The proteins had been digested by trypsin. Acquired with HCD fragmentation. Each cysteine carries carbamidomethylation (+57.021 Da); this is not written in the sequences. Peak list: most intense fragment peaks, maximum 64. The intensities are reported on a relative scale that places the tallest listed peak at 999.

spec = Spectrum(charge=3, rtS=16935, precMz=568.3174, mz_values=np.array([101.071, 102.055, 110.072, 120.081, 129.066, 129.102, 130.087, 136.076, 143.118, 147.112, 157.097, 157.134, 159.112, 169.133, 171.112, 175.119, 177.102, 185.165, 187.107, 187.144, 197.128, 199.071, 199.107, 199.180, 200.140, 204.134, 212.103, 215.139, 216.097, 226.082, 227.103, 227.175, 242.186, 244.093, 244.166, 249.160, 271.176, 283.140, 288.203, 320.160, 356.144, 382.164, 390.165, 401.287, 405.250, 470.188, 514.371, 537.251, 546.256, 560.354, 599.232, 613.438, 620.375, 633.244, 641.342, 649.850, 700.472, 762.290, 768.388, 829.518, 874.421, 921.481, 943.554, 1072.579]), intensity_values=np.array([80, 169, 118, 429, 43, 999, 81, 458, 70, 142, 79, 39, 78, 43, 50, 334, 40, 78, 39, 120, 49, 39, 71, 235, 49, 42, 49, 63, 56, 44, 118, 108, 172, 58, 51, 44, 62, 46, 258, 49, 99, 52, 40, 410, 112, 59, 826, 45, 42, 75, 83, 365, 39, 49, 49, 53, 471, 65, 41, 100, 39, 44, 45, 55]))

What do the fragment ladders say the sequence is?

The precursor, m/z 568.3174 with charge state 3+, has neutral mass 1701.930 Da.

We read the y series from the C-terminus, starting from water plus a proton (19.018):
y1 175.119: +156.101 = R
y2 288.203: +113.084 = L/I
y3 401.287: +113.084 = L/I
y4 514.371: +113.084 = L/I
y5 613.438: +99.067 = V
y6 700.472: +87.034 = S
y7 829.518: +129.046 = E
y8 943.554: +114.036 = N
What is left from the last y ion to MH+: 759.38 = a stretch that the mass alone does not identify

b ions, from the N-terminus, starting at a proton (1.007):
b2 242.186: +241.179 = possibly K + L/I (order not shown)
b3 405.250: +163.064 = Y
b? 874.421: +469.171 = a stretch that the mass alone does not identify

Between the cleavages of b 405.250 and y 943.554, by the precursor mass: 355.14 = a stretch that the mass alone does not identify

Combined: <241.179>Y<355.14>NESVLLLR. These steps give only the mass of each gap. Any L could be I.

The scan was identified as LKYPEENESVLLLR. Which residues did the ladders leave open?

Gap 241.179 -> LK (241.179)
Gap 355.14 -> PEE (355.138)
The peptide's calculated mass is 1701.930 Da.

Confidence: confident
Labelled peaks: {"514.371": "y4", "700.472": "y6", "136.076": "immonium Y", "401.287": "y3", "613.438": "y5", "175.119": "y1", "288.203": "y2", "199.180": "internal-LL-CO", "242.186": "b2", "102.055": "immonium E", "227.103": "internal-PE", "405.250": "b3", "227.175": "internal-LL", "829.518": "y7", "356.144": "internal-PEE", "599.232": "internal-PEENE", "159.112": "internal-SV-CO", "199.107": "internal-PE-CO", "271.176": "y2-NH3", "470.188": "internal-PEEN", "244.093": "internal-EN", "216.097": "internal-EN-CO", "649.850": "y11++", "641.342": "y11-NH3++", "943.554": "y8", "226.082": "internal-EN-H2O", "390.165": "internal-YPE", "187.107": "internal-SV", "874.421": "b7"}